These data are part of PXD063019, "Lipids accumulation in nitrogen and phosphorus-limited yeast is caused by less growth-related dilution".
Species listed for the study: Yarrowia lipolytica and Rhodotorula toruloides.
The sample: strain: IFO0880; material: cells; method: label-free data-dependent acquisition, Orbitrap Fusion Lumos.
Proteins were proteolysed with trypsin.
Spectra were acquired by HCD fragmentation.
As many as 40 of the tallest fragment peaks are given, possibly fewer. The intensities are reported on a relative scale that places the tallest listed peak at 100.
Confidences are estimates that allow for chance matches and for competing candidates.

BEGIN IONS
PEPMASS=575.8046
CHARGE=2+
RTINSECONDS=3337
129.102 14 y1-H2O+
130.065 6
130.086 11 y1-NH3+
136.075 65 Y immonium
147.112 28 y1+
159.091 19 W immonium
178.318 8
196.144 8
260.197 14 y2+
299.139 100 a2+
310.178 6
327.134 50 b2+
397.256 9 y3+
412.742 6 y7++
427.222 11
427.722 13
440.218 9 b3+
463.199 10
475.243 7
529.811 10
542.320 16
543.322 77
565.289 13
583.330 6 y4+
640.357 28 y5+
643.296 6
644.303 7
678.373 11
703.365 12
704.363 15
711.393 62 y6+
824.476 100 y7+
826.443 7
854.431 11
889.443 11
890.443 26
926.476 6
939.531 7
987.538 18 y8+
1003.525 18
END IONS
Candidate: YYLAGWHIK (99%)
Modifications: none
Monoisotopic mass: 1149.5971 Da
Precursor mass error: -2.1 ppm
Intensity explained: 63%
Backbone bonds with an ion: 8 of 8
Precursor neutral mass: 1149.595 Da
Residues the ladder does not order: none